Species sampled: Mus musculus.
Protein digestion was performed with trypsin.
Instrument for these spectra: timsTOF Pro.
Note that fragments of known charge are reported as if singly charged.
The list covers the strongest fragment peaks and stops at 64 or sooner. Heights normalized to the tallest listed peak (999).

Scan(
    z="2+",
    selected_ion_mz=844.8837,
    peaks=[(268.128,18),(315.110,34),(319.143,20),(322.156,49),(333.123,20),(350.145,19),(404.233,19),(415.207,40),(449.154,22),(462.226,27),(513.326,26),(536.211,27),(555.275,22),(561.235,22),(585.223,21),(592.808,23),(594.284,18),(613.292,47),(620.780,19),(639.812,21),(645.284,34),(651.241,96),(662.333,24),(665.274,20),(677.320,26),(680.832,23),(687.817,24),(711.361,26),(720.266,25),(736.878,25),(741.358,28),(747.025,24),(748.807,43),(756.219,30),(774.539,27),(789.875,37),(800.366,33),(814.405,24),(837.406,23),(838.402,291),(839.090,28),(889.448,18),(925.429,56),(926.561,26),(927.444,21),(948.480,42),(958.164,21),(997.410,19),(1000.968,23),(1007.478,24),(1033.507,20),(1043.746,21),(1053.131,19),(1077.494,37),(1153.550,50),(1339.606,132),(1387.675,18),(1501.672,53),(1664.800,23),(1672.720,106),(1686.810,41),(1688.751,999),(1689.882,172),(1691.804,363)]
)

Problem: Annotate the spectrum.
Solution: 613.292 is y5, 741.358 is y7, 838.402 is y8, 925.429 is y9, 1153.550 is y11, 1339.606 is y13, 350.145 is b2, 536.211 is b4, 651.241 is b5, 322.156 is a2, 1688.751 is p

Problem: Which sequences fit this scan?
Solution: WYDADLSPAGHEEAK
Confidence: 99%

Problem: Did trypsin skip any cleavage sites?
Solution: None present.

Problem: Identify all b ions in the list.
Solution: b2, b4 and b5.